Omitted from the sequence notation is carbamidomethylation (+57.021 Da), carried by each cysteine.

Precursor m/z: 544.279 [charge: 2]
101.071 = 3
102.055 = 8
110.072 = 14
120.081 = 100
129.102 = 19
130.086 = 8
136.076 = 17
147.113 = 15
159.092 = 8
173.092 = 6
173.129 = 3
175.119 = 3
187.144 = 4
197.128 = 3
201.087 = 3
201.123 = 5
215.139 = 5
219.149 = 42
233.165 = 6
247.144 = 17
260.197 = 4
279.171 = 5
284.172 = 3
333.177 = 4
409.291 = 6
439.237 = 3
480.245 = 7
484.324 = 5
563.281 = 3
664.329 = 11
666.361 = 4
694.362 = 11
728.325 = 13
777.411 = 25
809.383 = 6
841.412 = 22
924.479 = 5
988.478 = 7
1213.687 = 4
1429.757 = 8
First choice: VFLTM[+15.9949]FGEK
Chance of being right: 99%
Could also be: n/a
Mods: oxidation on M5; Formula: C51H78N10O14S; Monoisotopic mass: 1086.5420 Da; Neutral mass: 1086.543 Da; Termini: one end was not made by the enzyme; Order not shown by the fragments: T4-M5, G7-E8
What each peak is:
101.071 = 3 = unknown
102.055 = 8 = Imm-E
110.072 = 14 = unknown
120.081 = 100 = Imm-F
129.102 = 19 = y1-H2O
130.086 = 8 = y1-NH3
136.076 = 17 = unknown
147.113 = 15 = y1
159.092 = 8 = unknown
173.092 = 6 = unknown
173.129 = 3 = unknown
175.119 = 3 = unknown
187.144 = 4 = int. LT-CO
197.128 = 3 = int. LT-H2O
201.087 = 3 = unknown
201.123 = 5 = unknown
215.139 = 5 = int. LT
219.149 = 42 = a2
233.165 = 6 = unknown
247.144 = 17 = b2
260.197 = 4 = unknown
279.171 = 5 = unknown
284.172 = 3 = unknown
333.177 = 4 = y3
409.291 = 6 = unknown
439.237 = 3 = unknown
480.245 = 7 = y4
484.324 = 5 = unknown
563.281 = 3 = y5-CH4SO
664.329 = 11 = y6-CH4SO
666.361 = 4 = unknown
694.362 = 11 = unknown
728.325 = 13 = y6
777.411 = 25 = y7-CH4SO
809.383 = 6 = unknown
841.412 = 22 = y7
924.479 = 5 = y8-CH4SO
988.478 = 7 = y8
1213.687 = 4 = unknown
1429.757 = 8 = unknown

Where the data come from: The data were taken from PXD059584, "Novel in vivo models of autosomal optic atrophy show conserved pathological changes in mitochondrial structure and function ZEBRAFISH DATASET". Material from Danio rerio was analysed. The sample: material: larval heads. The digestion used trypsin. The instrument was Q Exactive. These are deconvoluted peaks, so an ion of higher charge, the precursor included, can appear at its 1+ m/z.